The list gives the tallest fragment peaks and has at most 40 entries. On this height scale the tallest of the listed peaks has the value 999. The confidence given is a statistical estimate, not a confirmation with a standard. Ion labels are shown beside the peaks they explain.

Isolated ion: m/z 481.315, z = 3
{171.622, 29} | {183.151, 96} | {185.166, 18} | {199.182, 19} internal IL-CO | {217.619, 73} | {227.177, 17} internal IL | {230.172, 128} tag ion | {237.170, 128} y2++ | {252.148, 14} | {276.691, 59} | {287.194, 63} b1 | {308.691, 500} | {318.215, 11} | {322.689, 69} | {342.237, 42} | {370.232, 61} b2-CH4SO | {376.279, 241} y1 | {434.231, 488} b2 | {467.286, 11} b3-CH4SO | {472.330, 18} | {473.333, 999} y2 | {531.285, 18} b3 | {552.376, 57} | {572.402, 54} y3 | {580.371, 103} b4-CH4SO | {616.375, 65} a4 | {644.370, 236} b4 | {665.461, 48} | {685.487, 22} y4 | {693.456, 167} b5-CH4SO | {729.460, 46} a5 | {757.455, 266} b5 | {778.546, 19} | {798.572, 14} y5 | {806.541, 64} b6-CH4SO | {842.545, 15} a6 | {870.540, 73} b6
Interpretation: [+229.1629]-GM[+15.9949]PILLVPK[+229.1629] (prob. 0.99)
Molecular formula: C62[13C]8H122N12[15N]2O15S | Monoisotopic mass: 1440.9144 Da | Share of listed intensity explained: 76% | Taxon: Desulfitobacterium hafniense | Precursor neutral mass: 1440.923 Da | Order not fixed by the main ion series: none

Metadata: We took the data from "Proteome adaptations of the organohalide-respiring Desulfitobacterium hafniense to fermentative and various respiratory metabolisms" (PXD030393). Source organism: Desulfitobacterium hafniense DCB-2. Sample details: strain: DCB-2; material: cells; extract: OFF-Gel peptide fraction; fraction: 12. For digestion, trypsin was used. How were the spectra acquired? On Orbitrap Fusion Lumos, using HCD.